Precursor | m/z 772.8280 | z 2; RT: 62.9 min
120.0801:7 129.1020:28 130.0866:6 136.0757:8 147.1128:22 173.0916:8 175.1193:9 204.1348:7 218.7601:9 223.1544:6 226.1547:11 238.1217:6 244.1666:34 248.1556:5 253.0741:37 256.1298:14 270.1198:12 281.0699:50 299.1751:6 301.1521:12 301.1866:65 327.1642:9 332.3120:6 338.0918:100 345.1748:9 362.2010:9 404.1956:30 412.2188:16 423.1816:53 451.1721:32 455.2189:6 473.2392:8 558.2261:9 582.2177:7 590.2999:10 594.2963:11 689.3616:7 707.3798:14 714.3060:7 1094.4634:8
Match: C[+39.9949]HGIMNC[+57.0215]VSVC[+57.0215]PK [75%]
Interpreted peaks:
  147.1128 y_1
  244.1666 y_2
  404.1956 y_3
  590.2999 y_5
  689.3616 y_6
  1094.4634 y_9
  281.0699 b_2
  338.0918 b_3
  451.1721 b_4
  582.2177 b_5
  129.1020 y_1-H2O
  130.0866 y_1-NH3
  226.1547 y_2-H2O
  253.0741 a_2
  423.1816 a_4

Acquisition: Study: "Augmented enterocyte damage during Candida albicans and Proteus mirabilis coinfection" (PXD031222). The study covers Candida albicans and Proteus mirabilis HI4320. Experimental condition: strain: HI4320; medium: KBM cell culture medium; treatment: none (unconditioned medium); time: 5 h. Protease: trypsin. The instrument used was Q Exactive HF.